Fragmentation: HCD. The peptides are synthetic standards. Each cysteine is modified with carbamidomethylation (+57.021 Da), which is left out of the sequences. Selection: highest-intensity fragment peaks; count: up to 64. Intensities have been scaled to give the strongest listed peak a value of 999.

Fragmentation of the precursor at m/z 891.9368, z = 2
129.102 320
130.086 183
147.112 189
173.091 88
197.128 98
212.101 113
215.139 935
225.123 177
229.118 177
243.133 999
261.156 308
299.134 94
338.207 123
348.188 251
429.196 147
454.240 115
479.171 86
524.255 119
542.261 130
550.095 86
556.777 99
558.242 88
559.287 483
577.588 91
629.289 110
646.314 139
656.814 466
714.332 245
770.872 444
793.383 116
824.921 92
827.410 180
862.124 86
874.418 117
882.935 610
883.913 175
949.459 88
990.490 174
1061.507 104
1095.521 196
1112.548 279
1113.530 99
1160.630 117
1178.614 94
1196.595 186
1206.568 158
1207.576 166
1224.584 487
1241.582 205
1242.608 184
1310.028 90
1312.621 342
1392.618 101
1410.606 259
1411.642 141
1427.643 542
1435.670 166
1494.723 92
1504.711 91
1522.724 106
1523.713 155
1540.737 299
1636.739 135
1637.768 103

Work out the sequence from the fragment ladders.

The 2+ precursor ion, m/z 891.9368, has neutral mass 1781.859 Da.

y series from the C-terminal end, starting value H2O + H+ (19.018):
y1 147.112: +128.094 = K
y2 261.156: +114.044 = N
y3 348.188: +87.032 = S
y5 559.287: +211.099 = a mass that would fit N + P
y6 646.314: +87.027 = S
y7 793.383: +147.069 = F
y9 1112.548: +319.165 = a mass that would fit R + Y
y10 1241.582: +129.034 = E
y11 1312.621: +71.039 = A
y12 1427.643: +115.022 = D
y13 1540.737: +113.094 = L/I
Going from the last y ion to the whole peptide (MH+): 242.13 = a mass that would fit E + L/I, or K + N

Here is the b series, read from the N-terminus and starting from a proton (1.007):
b2 243.133: +242.126 = a mass that would fit E + L/I, or K + N
b 990.490: +747.357 = residues left unassigned
b 1224.584: +234.094 = a mass that would fit A + Y, or F + S, or H + P
b 1435.670: +211.086 = a mass that would fit N + P
b 1636.739: +201.069 = a mass that would fit N + S
Remainder from the last b ion to MH+ minus water: 128.12 = K

Putting the steps together: [242.126]LDAE[319.165]FS[211.086]SNK. This is not a full sequence. I and L are not distinguished.

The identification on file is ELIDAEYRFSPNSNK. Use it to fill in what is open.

EL weighs 242.127, for the gap of 242.126.
YR weighs 319.164, for the gap of 319.165.
PN weighs 211.096, for the gap of 211.086.
Its calculated mass is 1781.858 Da, and the precursor gives 1781.859.

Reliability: high
What each peak is: b(2) 243.133 | a(2) 215.139 | parent-H2O^2+ 882.935 | y(12) 1427.643 | b(10) 1224.584 | y(5) 559.287 | y(11)^2+ 656.814 | y(13)^2+ 770.872 | y(11) 1312.621 | y(1)-H2O 129.102 | y(2) 261.156 | y(13) 1540.737 | y(9) 1112.548 | y(12)-NH3 1410.606 | y(3) 348.188 | y(12)^2+ 714.332 | y(10) 1241.582 | y(9)-NH3 1095.521 | y(1) 147.112 | a(10) 1196.595 | y(1)-NH3 130.086 | y(14)^2+ 827.410 | internal ID 229.118 | b(2)-H2O 225.123 | b(8) 990.490 | b(10)-NH3 1207.576 | b(12) 1435.670 | b(10)-H2O 1206.568 | y(13)-NH3 1523.713 | internal IDAE 429.196 | y(6) 646.314 | b(14) 1636.739 | y(5)-NH3 542.261 | b(3)-H2O 338.207 | y(7) 793.383 | internal PN 212.101 | y(6)-NH3 629.289 | b(13) 1522.724 | y(9)^2+ 556.777 | internal SPN 299.134 | a(13) 1494.723 | b(13)-H2O 1504.711